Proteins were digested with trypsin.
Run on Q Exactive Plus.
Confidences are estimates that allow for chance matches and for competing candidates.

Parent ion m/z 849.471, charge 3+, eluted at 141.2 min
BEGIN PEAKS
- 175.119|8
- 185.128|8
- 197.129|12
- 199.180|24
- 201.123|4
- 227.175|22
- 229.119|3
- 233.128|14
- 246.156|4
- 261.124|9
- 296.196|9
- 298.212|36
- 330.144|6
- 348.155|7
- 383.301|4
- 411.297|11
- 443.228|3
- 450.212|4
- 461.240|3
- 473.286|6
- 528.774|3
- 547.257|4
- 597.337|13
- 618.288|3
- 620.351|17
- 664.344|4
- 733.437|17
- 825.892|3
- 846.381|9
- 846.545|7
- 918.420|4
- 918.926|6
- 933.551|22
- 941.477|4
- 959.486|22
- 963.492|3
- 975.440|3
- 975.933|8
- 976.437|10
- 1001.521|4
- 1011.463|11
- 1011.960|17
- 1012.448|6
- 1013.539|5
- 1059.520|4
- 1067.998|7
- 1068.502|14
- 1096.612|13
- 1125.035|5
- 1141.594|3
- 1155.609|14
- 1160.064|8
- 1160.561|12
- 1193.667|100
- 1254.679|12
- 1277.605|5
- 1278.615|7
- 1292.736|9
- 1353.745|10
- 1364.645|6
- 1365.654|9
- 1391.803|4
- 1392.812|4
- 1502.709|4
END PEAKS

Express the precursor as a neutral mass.
2545.391 Da, found by subtracting 1.00728 from the m/z and multiplying the difference by 3.

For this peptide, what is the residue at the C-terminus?
Arginine (R).

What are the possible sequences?
AKDMTALDIPVVVPYSILFNLAR
Estimated confidence: near certain, 99%

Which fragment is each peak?
y1 = 175.12; y2 = 246.16; y4 = 473.29; y5 = 620.35; y6 = 733.44; y8 = 933.55; y9 = 1096.61; y10 = 1193.67; y10++ = 597.34; y11 = 1292.74; y12 = 1391.80; b5 = 547.26; b6 = 618.29; b9 = 959.49; b10++ = 528.77; b11 = 1155.61; b12 = 1254.68; b13 = 1353.75; b9-H2O = 941.48; internal-AL = 185.13; internal-PV = 197.13; internal-IL-CO = 199.18; internal-SI = 201.12; internal-IL = 227.18; internal-LD = 229.12; internal-PY-CO = 233.13; internal-PY = 261.12; internal-PVV = 296.20; internal-VVV = 298.21; internal-PYS-H2O = 330.14; internal-PYS = 348.16; internal-PYSI = 461.24; y12 isotope = 1392.81

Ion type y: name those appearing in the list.
y1, y2, y4, y5, y6, y8, y9, y10, y11 and y12.

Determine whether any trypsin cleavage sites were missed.
No cut occurred after K2, so the count is 1.